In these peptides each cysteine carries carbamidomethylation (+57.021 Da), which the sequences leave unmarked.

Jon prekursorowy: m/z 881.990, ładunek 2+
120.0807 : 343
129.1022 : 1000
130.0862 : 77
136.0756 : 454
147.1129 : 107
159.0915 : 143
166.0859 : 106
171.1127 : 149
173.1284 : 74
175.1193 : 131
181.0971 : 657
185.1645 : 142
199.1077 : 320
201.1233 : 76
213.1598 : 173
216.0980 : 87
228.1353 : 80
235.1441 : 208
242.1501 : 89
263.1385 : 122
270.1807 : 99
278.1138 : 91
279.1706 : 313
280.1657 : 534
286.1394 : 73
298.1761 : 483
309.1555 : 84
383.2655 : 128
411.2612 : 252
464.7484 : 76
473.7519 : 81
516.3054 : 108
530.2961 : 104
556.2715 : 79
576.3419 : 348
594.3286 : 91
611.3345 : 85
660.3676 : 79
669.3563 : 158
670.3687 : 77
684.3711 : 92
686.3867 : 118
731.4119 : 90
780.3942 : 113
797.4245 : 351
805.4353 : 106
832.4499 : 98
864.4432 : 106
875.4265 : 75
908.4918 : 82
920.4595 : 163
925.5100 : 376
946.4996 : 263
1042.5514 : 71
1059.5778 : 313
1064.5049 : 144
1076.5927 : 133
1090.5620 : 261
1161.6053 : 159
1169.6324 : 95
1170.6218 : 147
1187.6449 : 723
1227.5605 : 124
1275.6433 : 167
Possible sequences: {"YVKPATATNLQPTVLF": "99%"}
Mods: none
Elemental formula: C83H131N19O23
Bonds covered: 9 of 15
Measured neutral mass: 1761.965 Da
Termini: one end was not made by the enzyme
Marked peaks: y1 (166.0859) | y2 (279.1706) | y5 (576.3419) | b2 (263.1385) | b6 (660.3676) | b7 (731.4119) | b8 (832.4499) | b9 (946.4996) | b9++ (473.7519) | b10 (1059.5778) | b10++ (530.2961) | b11 (1187.6449) | b11++ (594.3286) | y6-H2O (686.3867) | b9-H2O++ (464.7484) | b10-NH3 (1042.5514) | b11-H2O (1169.6324) | b11-NH3 (1170.6218) | b13-H2O++ (684.3711) | a2 (235.1441) | int PTV-H2O (280.1657) | int PTV (298.1761) | int PTVL (411.2612) | int PATATN (556.2715) | Imm-F (120.0807) | Imm-Y (136.0756)

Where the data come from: The proteins were cleaved with trypsin. Precursors were fragmented using HCD; instrument: Q Exactive HF.